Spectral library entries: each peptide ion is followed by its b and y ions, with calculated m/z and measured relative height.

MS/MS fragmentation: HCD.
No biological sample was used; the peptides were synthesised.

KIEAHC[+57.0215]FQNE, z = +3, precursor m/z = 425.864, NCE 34
[148.060]=718 y1
[242.186]=115 b2
[262.103]=115 y2
[290.166]=256 b5(2+)
[370.181]=1000 b6(2+)
[371.229]=103 b3
[442.266]=90 b4
[443.716]=564 b7(2+)
[507.745]=333 b8(2+)
[564.766]=64 b9(2+)
[579.325]=616 b5
[739.356]=244 b6
[886.424]=128 b7
[1014.483]=13 b8

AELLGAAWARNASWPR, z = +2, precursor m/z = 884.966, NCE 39
[175.119]=370 y1
[201.087]=1000 b2
[272.172]=260 y2
[314.171]=430 b3
[458.251]=90 y3
[545.283]=70 y4
[616.320]=70 y5
[643.331]=50 y11(2+)
[730.363]=120 y6
[784.926]=150 y14(2+)
[1311.680]=90 b13
[1497.760]=70 b14

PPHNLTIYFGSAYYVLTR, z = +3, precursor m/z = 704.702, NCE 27
[175.119]=70 y1
[276.167]=80 y2
[387.219]=80 b7(2+)
[389.251]=260 y3
[407.727]=50 y6(2+)
[468.751]=200 b8(2+)
[488.319]=340 y4
[542.285]=180 b9(2+)
[559.299]=70 b5
[570.795]=190 b10(2+)
[588.806]=60 y10(2+)
[649.830]=60 b12(2+)
[651.382]=700 y5
[660.346]=110 b6
[773.430]=630 b7
[814.446]=1000 y6
[885.483]=250 y7
[936.494]=770 b8
[972.515]=270 y8
[1029.536]=700 y9
[1083.562]=70 b9
[1140.584]=80 b10
[1176.605]=270 y10
[1298.653]=170 b12

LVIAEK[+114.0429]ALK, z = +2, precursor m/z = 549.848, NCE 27
[147.113]=90 y1
[213.160]=480 b2
[260.197]=20 y2
[326.244]=90 b3
[331.234]=30 y3
[397.281]=20 b4
[443.771]=340 y7(2+)
[493.306]=60 y8(2+)
[573.372]=70 y4
[702.414]=170 y5
[773.452]=510 y6
[839.499]=20 b7
[886.536]=1000 y7
[952.583]=50 b8
[985.604]=80 y8

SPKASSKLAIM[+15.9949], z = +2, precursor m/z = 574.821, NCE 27
[166.053]=530 y1
[185.092]=190 b2
[279.137]=250 y2
[313.187]=200 b3
[350.174]=80 y3
[384.224]=250 b4
[400.237]=50 b8(2+)
[435.756]=150 b9(2+)
[463.258]=50 y4
[471.256]=70 b5
[482.778]=1000 y9(2+)
[492.298]=410 b10(2+)
[531.305]=360 y10(2+)
[591.353]=20 y5
[678.385]=100 y6
[686.383]=80 b7
[765.417]=430 y7
[799.467]=170 b8
[836.455]=540 y8
[870.504]=230 b9
[964.550]=210 y9
[983.588]=230 b10